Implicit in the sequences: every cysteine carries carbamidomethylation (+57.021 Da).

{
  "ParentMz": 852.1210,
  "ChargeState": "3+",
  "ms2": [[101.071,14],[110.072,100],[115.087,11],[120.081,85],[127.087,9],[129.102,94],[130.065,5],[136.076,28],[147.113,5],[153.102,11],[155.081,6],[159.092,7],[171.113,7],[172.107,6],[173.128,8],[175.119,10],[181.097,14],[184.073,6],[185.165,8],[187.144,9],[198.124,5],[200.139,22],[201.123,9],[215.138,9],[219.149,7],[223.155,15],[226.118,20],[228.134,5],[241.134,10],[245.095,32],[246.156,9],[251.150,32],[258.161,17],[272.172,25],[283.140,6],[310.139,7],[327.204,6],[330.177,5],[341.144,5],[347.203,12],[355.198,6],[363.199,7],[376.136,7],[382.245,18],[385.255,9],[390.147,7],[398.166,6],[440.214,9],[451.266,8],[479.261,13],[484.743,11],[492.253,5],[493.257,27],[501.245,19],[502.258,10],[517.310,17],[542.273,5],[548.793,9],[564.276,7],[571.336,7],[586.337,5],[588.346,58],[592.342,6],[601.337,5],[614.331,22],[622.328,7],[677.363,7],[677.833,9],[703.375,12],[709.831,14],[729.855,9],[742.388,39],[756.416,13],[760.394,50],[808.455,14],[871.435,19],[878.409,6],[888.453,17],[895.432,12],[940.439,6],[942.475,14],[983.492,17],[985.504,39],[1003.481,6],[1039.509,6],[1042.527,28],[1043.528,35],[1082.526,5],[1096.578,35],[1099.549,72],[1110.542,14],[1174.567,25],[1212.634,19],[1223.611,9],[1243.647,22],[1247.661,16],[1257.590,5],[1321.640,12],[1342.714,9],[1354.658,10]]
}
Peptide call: TVYHIQPSGLFVIGGPQGDAGLTGR[Methyl] (favoured)
Measured neutral mass: 2553.341 Da
Annotation:
110.072: imm H
120.081: imm F
1099.549: y(12)
588.346: y(6)
760.394: y(8)
985.504: y(10)
742.388: b(6)
1096.578: b(10)
1043.528: y(11) M+1
251.150: int HI
136.076: imm Y
1042.527: y(11)
493.257: y(10) 2+
1243.647: b(11)
614.331: b(5)
226.118: int QP
501.245: b(4)
871.435: y(9)-NH3
1212.634: y(13)
983.492: b(9)
888.453: y(9)
517.310: y(5)
223.155: int HI-CO
101.071: imm Q
703.375: y(7)
347.203: y(3)
484.743: y(10)-NH3 2+
201.123: b(2)
215.138: int LT
246.156: y(2)
1342.714: b(12)
548.793: b(10) 2+
187.144: int LT-CO
127.087: int GP-CO
173.128: a(2)
171.113: int GL
622.328: b(11) 2+
398.166: int PQGD
172.107: y(1)-NH3
355.198: int PSGL
327.204: int VIGG
283.140: int GPQ
155.081: int GP
542.273: int YHIQ
1082.526: y(12)-NH3
228.134: int IGG
601.337: int PSGLFV
330.177: y(3)-NH3
492.253: b(9) 2+
586.337: a(5)
198.124: int QP-CO

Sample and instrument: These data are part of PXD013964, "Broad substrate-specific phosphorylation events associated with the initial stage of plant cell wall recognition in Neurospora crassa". Sample source (organism): Neurospora crassa. Conditions of this sample: strain: FGSC 2489; genotype: wild type; medium: Vogel's salts, pre-grown on 2% sucrose; treatment: glucomannodextrins; dose: 2 mM; time: 2 minute. The digest was prepared with trypsin. The data come from Q Exactive.